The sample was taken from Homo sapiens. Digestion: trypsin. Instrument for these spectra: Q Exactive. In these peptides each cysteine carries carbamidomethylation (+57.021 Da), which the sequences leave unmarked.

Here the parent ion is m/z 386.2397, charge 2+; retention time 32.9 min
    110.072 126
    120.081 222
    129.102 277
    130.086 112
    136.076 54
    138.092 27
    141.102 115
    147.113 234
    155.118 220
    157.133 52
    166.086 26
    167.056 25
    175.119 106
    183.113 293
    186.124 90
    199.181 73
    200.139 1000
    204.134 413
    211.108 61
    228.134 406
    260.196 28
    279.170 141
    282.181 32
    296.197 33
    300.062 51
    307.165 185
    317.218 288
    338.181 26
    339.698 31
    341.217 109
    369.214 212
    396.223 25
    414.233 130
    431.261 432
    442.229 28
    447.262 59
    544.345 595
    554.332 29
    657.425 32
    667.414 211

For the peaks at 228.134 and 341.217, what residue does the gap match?
Here the gap is 113.083, a match for leucine or isoleucine (L/I) with its residue mass of 113.084.

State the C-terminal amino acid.
K = lysine.

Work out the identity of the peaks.
147.113 is y1 +K | 204.134 is y2 +G | 317.218 is y3 +L | 431.261 is y4 +N | 544.345 is y5 +I | 657.425 is y6 +L | 228.134 is b2 +NL | 341.217 is b3 +I | 129.102 is y1-H2O | 130.086 is y1-NH3 | 186.124 is y2-H2O | 414.233 is y4-NH3 | 211.108 is b2-NH3 | 200.139 is a2

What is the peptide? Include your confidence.
NLINLGK (confidence 98%)

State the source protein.
BAR/IMD domain-containing adapter protein 2-like 1 (BAIAP2L1, Q9UHR4), residues 29 to 35.

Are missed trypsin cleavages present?
No site was missed.